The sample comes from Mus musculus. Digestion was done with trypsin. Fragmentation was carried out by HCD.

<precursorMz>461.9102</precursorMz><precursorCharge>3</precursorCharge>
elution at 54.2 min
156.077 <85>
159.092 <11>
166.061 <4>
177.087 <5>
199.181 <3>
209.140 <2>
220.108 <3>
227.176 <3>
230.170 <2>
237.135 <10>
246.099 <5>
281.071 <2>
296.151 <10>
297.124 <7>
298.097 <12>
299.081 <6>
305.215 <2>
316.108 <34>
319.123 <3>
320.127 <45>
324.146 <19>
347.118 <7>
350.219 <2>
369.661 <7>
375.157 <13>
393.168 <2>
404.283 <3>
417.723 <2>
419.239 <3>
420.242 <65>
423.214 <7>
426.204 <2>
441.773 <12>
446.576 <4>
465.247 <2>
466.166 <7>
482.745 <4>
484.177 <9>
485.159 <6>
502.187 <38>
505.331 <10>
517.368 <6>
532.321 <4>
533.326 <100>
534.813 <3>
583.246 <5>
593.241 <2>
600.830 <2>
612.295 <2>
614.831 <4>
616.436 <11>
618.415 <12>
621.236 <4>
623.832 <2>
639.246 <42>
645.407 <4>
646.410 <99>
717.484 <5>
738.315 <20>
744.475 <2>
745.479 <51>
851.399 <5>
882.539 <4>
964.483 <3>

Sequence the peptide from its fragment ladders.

The precursor at m/z 461.9102 with charge 3+ has a neutral mass of 1382.709 Da.

The y series goes from the C-terminus, and its starting value is water plus a proton (19.018):
y1 156.077: +137.059 = H
y2 316.108: +160.031 = C(+57.02)
y3 502.187: +186.079 = W
y4 639.246: +137.059 = H
y5 738.315: +99.069 = V
y6 851.399: +113.084 = L/I
y7 964.483: +113.084 = L/I
Delta mass, final y ion to intact peptide (MH+): 419.23 = D with the terminal +304.21

b ladder, read from the N-terminal end, beginning with a proton (1.007):
b1 420.242: +419.235 = D with the terminal +304.21
b2 533.326: +113.084 = L/I
b3 646.410: +113.084 = L/I
b4 745.479: +99.069 = V
b5 882.539: +137.060 = H
MH+ minus water minus the last b ion: 483.17 = a gap that this step does not resolve

Spectrum assigned to [+304.2071]-DLLVHWC[+57.0215]H (calc. 1382.709 Da). Caveat: nothing in these steps tells L from I.

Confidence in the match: 0.99
Assigned peaks: 156.077 = y1 | 159.092 = immonium W | 199.181 = internal LL-CO | 209.140 = internal VH-CO | 227.176 = internal LL | 237.135 = internal VH | 296.151 = internal HW-CO | 298.097 = y2-H2O | 305.215 = whole tag | 316.108 = y2 | 319.123 = internal WC[+57.0215]-CO | 320.127 = y4²⁺ | 324.146 = internal HW | 347.118 = internal WC[+57.0215] | 350.219 = internal LVH | 369.661 = y5²⁺ | 420.242 = b1 | 423.214 = internal VHW | 426.204 = y6²⁺ | 441.773 = b5²⁺ | 482.745 = y7²⁺ | 484.177 = y3-H2O | 502.187 = y3 | 505.331 = a2 | 533.326 = b2 | 534.813 = b6²⁺ | 583.246 = internal VHWC[+57.0215] | 614.831 = b7²⁺ | 618.415 = a3 | 621.236 = y4-H2O | 639.246 = y4 | 646.410 = b3 | 717.484 = a4 | 738.315 = y5 | 745.479 = b4 | 851.399 = y6 | 882.539 = b5 | 964.483 = y7